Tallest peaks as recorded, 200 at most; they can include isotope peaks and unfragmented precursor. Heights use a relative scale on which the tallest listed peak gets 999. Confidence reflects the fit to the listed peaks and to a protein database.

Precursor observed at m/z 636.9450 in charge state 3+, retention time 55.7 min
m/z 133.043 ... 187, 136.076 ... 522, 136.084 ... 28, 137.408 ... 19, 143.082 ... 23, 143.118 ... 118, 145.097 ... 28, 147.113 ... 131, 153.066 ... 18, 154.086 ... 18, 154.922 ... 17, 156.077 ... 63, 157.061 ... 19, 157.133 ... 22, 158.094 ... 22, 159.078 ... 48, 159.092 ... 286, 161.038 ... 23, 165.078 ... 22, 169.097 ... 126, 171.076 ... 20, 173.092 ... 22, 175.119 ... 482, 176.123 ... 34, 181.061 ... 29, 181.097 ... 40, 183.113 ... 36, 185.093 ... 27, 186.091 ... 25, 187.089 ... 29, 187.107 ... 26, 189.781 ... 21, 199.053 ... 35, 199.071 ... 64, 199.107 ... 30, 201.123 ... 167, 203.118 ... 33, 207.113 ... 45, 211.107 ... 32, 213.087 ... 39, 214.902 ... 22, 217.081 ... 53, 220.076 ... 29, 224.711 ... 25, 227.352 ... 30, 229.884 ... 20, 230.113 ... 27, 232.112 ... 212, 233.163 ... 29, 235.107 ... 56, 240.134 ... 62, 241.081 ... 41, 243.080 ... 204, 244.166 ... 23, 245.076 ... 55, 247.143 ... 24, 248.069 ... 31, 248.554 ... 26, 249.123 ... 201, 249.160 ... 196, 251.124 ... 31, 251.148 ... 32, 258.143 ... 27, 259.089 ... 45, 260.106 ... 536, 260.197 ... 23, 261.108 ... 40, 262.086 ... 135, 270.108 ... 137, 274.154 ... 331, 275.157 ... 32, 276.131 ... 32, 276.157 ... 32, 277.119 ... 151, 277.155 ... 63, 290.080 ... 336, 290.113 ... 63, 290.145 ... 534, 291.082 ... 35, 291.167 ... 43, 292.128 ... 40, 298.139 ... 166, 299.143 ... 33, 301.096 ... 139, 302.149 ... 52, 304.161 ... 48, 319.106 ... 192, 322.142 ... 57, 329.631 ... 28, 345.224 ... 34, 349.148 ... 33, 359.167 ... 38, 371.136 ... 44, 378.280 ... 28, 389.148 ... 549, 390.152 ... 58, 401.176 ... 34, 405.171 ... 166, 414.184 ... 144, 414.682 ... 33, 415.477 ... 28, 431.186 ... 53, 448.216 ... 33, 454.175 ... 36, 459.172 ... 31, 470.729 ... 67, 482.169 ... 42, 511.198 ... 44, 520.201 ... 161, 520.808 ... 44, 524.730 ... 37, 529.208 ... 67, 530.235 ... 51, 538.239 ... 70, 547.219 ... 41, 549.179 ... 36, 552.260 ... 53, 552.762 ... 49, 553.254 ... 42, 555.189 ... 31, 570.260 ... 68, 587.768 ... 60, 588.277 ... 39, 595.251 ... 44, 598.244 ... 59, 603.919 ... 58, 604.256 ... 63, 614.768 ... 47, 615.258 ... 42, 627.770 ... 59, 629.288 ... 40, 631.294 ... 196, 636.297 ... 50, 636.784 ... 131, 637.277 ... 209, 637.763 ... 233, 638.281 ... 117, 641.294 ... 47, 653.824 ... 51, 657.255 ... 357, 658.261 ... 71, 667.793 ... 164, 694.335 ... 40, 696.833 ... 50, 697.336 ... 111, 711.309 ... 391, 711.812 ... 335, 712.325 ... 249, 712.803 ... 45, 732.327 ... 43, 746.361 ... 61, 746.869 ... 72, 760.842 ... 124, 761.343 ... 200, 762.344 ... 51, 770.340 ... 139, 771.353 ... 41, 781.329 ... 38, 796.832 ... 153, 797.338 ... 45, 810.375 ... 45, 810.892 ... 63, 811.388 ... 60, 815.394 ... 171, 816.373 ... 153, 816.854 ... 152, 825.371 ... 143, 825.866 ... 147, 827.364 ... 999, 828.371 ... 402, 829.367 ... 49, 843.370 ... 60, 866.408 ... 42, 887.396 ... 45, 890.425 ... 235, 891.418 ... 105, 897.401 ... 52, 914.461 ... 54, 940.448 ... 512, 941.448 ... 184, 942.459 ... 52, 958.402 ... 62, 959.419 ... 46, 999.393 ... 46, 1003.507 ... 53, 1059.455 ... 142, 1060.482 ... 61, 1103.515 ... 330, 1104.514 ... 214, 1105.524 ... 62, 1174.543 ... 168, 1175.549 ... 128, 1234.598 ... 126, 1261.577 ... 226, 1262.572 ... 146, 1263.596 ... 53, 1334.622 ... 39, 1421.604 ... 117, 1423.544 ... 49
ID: VC(+57.02)EVC(+57.02)SAYLGLHDN(+0.98)DR (almost certain, 99%)
PTMs: carbamidomethylation on C2, carbamidomethylation on C5 and deamidation on N14
Precursor mass error: -0.5 ppm
Bond coverage: 15 of 15
Peaks accounted for:
mz,ion
175.119,y1+ +R
290.145,y2+ +D
405.171,y3+ +N(+0.98)
520.201,y4+ +D
657.255,y5+ +H
770.340,y6+ +L
827.364,y7+ +G
414.184,y7++
940.448,y8+ +L
470.729,y8++
1103.515,y9+ +Y
552.260,y9++
1174.543,y10+ +A
587.768,y10++
1261.577,y11+ +S
631.294,y11++
1421.604,y12+ +C(+57.02)
711.309,y12++
760.842,y13++ +V
825.371,y14++ +E
603.919,y15+++ +C(+57.02)
260.106,b2+ +VC(+57.02)
389.148,b3+ +E
158.094,y1-NH3+
816.854,y14-NH3++
371.136,b3-H2O+
232.112,a2+
207.113,internal AY-CO
220.076,internal C(+57.02)S-CO
235.107,internal AY
248.069,internal C(+57.02)S
249.160,internal YL-CO
251.148,internal LH
262.086,internal C(+57.02)E-CO
277.155,internal YL
290.080,internal C(+57.02)E
301.096,internal C(+57.02)SA-H2O
319.106,internal C(+57.02)SA
322.142,internal SAY
482.169,internal C(+57.02)SAY
549.179,internal C(+57.02)EVC(+57.02)
133.043,immonium C(cam)
136.076,immonium Y
176.123,y1+ isotope
261.108,b2+ isotope
291.082,internal C(+57.02)E isotope
390.152,b3+ isotope
414.682,y7++ isotope
552.762,y9++ isotope
604.256,y15+++ isotope
658.261,y5+ isotope
711.812,y12++ isotope
761.343,y13++ isotope
825.866,y14++ isotope
828.371,y7+ isotope
941.448,y8+ isotope
942.459,y8+ 2nd isotope
1104.514,y9+ isotope
1105.524,y9+ 2nd isotope
1175.549,y10+ isotope
1262.572,y11+ isotope

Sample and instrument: This one is from Homo sapiens. Sample conditions: strain: LoVo. The digest was prepared with trypsin. Peptides were fragmented with HCD.